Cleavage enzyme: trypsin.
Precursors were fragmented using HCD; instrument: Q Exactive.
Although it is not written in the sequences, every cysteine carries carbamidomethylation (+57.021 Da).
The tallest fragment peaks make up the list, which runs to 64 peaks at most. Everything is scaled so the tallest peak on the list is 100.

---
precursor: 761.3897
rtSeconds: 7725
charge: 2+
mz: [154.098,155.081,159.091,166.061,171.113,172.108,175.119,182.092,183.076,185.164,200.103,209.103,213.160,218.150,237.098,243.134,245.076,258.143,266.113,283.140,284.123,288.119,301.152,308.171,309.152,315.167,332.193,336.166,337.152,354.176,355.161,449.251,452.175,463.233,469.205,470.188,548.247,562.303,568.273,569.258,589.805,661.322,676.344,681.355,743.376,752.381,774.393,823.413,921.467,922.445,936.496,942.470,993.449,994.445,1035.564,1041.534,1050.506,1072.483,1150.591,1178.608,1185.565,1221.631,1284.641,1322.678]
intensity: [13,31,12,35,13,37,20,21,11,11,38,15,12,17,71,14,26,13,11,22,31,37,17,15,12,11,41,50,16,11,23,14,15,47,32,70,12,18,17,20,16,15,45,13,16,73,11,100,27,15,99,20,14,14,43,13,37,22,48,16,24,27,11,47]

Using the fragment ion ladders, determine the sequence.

Neutral precursor mass: 1520.765 Da, from m/z 761.3897 at charge 2+.

y ladder from the C-terminus, baseline water + proton = 19.018:
y2 218.150: +199.132 = a gap that may be A + K (this step gives no order)
y3 332.193: +114.043 = N
y4 463.233: +131.040 = M
y5 562.303: +99.070 = V
y6 676.344: +114.041 = N
y7 823.413: +147.069 = F
y8 936.496: +113.083 = L/I
y9 1035.564: +99.068 = V
y10 1150.591: +115.027 = D
y11 1221.631: +71.040 = A
y12 1322.678: +101.047 = T
Subtract the last y ion from the whole peptide (MH+): 199.09 = a gap that may be A + Q (this step gives no order)

b-ion ladder, read starting at the N-terminus, from a single proton (1.007):
b2 200.103: +199.096 = a gap that may be A + Q (this step gives no order)
b3 301.152: +101.049 = T

Result: (199.096 Da)TADVLFNVMN(199.132 Da), incomplete where a mass is shown. L = Leu or Ile.

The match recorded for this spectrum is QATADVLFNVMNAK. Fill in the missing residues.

- QA: calculated 199.096, observed 199.096
- AK: calculated 199.132, observed 199.132
Peptide mass: 1520.766 Da (calculated).

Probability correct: 99%
Peak assignments: 823.413 is y7 | 936.496 is y8 | 752.381 is parent-H2O++ | 470.188 is b5-NH3 | 1150.591 is y10 | 1322.678 is y12 | 463.233 is y4 | 676.344 is y6 | 1035.564 is y9 | 332.193 is y3 | 200.103 is b2 | 288.119 is TAD internal | 172.108 is a2 | 469.205 is b5-H2O | 284.123 is b3-NH3 | 1221.631 is y11 | 355.161 is b4-NH3 | 283.140 is b3-H2O | 182.092 is b2-H2O | 569.258 is b6-NH3 | 942.470 is b9-H2O | 562.303 is y5 | 301.152 is b3 | 218.150 is y2 | 568.273 is b6-H2O | 681.355 is b7-H2O | 1041.534 is b10-H2O | 213.160 is VL internal | 354.176 is b4-H2O | 185.164 is VL-CO internal | 183.076 is b2-NH3 | 315.167 is y3-NH3